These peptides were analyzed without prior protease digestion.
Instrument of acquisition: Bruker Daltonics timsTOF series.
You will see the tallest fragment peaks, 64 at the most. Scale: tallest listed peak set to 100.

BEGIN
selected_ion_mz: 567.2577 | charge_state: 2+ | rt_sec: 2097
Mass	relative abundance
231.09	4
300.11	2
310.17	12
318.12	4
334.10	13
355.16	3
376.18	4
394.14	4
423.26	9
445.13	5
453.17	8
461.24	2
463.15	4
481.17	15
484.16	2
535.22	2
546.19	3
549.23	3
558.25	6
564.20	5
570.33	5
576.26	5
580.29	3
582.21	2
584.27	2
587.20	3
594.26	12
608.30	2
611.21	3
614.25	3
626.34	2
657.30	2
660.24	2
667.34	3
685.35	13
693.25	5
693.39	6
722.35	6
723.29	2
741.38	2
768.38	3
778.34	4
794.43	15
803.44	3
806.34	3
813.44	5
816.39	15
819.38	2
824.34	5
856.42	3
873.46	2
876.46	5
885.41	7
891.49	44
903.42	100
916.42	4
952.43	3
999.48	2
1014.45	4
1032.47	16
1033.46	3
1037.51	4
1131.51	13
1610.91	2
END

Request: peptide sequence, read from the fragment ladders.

From precursor m/z 567.2577 and charge 2+, the neutral mass comes to 1132.501 Da.

Series: y; read from: C-terminus; start: water plus a proton (19.018):
y2 310.17: +291.15 = possibly K + Y (order not shown)
y3 423.26: +113.09 = L/I
y4 570.33: +147.07 = F
y5 685.35: +115.02 = D
y6 816.39: +131.04 = M
y7 903.42: +87.03 = S
y8 1032.47: +129.05 = E
Final y -> MH+: 101.04 = T

b series, reading in from the N-terminus, initial value a proton (1.007):
b2 231.09: +230.08 = possibly E + T (order not shown)
b3 318.12: +87.03 = S
b5 564.20: +246.08 = possibly D + M (order not shown)
b7 824.34: +260.14 = possibly F + L/I (order not shown)
b8 952.43: +128.09 = K
Beyond the last b ion, up to the whole peptide (MH+, less water): 163.07 = Y

The sequence assigned to this spectrum is TESMDFLKY, and its computed mass is 1132.511 Da. These steps cannot tell L from I.

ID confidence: 0.99
Labelled peaks: b2 at 231.09, b3-H2O at 300.11, y2 at 310.17, b3 at 318.12, int. SMD at 334.10, int. DFL at 376.18, int. MDF at 394.14, y3 at 423.26, int. ESMD at 463.15, int. SMDF at 481.17, b5-H2O at 546.19, parent-H2O^2 at 558.25, b5 at 564.20, y4 at 570.33, y5-H2O at 667.34, y5 at 685.35, b6-H2O at 693.25, b7-H2O at 806.34, y6 at 816.39, b7 at 824.34, y7-H2O at 885.41, y7 at 903.42, b8 at 952.43, y8-H2O at 1014.45, y8 at 1032.47, y8 13C at 1033.46